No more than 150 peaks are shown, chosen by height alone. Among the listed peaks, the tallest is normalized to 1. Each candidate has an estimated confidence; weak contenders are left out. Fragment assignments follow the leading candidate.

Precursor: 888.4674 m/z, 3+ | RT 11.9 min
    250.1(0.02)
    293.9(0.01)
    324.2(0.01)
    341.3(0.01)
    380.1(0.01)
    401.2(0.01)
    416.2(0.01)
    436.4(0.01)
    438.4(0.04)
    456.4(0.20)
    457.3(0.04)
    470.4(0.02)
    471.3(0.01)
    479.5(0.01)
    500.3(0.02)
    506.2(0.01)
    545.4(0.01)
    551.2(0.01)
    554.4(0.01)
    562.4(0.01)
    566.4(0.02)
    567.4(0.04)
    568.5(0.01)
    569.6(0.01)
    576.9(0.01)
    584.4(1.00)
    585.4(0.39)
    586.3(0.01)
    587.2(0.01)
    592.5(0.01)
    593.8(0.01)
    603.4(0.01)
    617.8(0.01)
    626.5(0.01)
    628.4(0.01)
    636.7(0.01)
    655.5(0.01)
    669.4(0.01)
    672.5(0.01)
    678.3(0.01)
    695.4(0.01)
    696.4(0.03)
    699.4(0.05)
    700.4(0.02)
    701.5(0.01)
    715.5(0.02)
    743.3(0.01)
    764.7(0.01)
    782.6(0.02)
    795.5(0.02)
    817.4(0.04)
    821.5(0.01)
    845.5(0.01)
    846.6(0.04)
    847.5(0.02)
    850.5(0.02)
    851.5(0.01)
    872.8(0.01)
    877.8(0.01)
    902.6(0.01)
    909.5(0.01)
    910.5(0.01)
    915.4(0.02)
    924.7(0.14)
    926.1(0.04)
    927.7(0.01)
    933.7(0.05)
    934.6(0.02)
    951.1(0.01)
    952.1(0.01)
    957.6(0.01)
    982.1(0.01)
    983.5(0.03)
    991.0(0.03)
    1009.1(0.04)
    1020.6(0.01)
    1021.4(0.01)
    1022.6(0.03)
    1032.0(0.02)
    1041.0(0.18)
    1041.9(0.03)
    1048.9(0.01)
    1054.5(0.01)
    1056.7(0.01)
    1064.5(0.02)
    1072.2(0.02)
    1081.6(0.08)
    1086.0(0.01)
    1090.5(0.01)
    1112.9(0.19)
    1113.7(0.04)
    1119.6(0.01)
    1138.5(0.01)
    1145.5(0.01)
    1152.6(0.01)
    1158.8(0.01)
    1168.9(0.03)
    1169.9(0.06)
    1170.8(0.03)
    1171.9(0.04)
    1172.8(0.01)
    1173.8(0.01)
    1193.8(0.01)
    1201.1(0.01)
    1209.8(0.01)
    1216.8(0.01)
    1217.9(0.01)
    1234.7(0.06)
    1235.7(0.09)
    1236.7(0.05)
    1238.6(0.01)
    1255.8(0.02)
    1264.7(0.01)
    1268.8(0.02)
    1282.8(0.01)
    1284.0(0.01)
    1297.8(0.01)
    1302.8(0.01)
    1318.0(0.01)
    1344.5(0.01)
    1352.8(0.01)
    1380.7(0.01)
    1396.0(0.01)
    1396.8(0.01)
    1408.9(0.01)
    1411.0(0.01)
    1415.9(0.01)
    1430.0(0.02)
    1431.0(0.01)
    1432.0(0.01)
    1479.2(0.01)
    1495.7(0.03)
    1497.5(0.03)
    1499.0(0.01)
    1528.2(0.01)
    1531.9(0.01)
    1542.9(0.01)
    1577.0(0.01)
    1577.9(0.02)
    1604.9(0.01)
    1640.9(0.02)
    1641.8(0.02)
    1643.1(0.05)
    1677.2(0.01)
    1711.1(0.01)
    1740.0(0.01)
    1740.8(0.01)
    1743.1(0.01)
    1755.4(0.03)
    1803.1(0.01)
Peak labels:
584.4: y5
699.4: y6 +D
924.7: y8 +PK
1168.9: y10 +PF
1255.8: y11 +S
1430.0: y13 +SS
991.0: y18^2
1112.9: y20^2 +PM(+15.99)
817.4: y22^3 +PK
850.5: y23^3 +V
1234.7: b11
1495.7: b14 +SSS
1041.0: b19^2
567.4: y5-NH3
1640.9: y15-NH3
568.5: y5-NH3 isotope
585.4: y5 isotope
700.4: y6 isotope
1431.0: y13 isotope
1641.8: y15-NH3 isotope
Plausible peptides:
1. DVPKPM(+15.99)PQPIDSSSPFPKDPALRK, 0.90
Elemental formula: C119H191N31O36S | Theoretical neutral mass: 2662.3789 Da | Precursor error: +0.6 ppm | Explained intensity: 50% | Bonds covered: 10 of 23 | From protein: Caprin family member 2 (Caprin2, A0ABK0M449) | Protein positions: 592-615 | Taxon: Rattus norvegicus | Observed mass: 2662.380 Da

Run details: In terms of species, the sample is from Rattus norvegicus. The study looks for proteins that associate with the RNA-binding protein RNG140 (caprin2), which is involved in translational regulation. CHO cells stably expressing GFP or RNG140-GFP were immunoprecipitated with anti-GFP, and the co-precipitated proteins were identified by mass spectrometry. Anti-GFP agarose immunoprecipitation from cell lysates, PBS washes, SDS-PAGE with Coomassie staining, excision of gel slices, in-gel trypsin digestion, LC-MS/MS on an LTQ Orbitrap Elite. Recorded for this sample: strain: CHO; material: cells; genotype: stable expression of RNG140-GFP; treatment: anti-GFP immunoprecipitation; extract: immunoprecipitate, in-gel trypsin digest. Digestion of the proteins employed trypsin. The measurements were made on LTQ Orbitrap Elite. MS2 resolution: low (0.5 m/z tolerance).